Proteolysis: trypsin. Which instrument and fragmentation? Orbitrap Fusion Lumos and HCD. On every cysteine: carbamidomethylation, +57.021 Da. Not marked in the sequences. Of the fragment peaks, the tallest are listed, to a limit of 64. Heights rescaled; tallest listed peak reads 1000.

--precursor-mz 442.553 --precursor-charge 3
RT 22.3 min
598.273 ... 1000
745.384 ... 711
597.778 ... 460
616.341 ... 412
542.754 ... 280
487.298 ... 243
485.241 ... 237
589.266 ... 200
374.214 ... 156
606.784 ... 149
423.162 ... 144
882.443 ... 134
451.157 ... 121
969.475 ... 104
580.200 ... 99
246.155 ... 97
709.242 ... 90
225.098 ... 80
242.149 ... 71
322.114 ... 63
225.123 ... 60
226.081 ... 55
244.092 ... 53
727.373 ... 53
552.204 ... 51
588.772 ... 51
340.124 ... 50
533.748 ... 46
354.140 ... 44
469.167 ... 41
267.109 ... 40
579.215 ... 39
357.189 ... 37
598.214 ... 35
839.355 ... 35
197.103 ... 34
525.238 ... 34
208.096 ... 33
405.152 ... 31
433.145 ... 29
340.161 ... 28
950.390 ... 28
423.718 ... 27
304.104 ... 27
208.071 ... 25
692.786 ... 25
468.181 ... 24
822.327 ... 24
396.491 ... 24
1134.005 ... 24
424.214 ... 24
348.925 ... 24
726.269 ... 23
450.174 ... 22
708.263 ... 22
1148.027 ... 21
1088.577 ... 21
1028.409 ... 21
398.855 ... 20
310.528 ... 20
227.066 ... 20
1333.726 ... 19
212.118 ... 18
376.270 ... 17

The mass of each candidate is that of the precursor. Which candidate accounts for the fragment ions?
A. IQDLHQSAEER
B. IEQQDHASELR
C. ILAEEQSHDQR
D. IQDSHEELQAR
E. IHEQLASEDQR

D fits best. Matched b and y fragment ions: 5 for A, 1 for B, 1 for C, 12 for D and 1 for E.

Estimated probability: 99%
Peaks accounted for: y10-NH3(2+) (598.273), y6 (745.384), y10-H2O(2+) (597.778), y5 (616.341), y9(2+) (542.754), y4 (487.298), y8(2+) (485.241), y3 (374.214), y10(2+) (606.784), y7 (882.443), y8 (969.475), y2 (246.155), internal SH (225.098), b2 (242.149), internal DSH-H2O (322.114), b2-NH3 (225.123), internal QD (244.092), y6-H2O (727.373), internal DSH (340.124), y9-H2O(2+) (533.748), internal SHE (354.140), internal DSHE (469.167), internal HE (267.109), y3-NH3 (357.189), b7 (839.355), internal SH-CO (197.103), internal QDSH (468.181), b7-NH3 (822.327)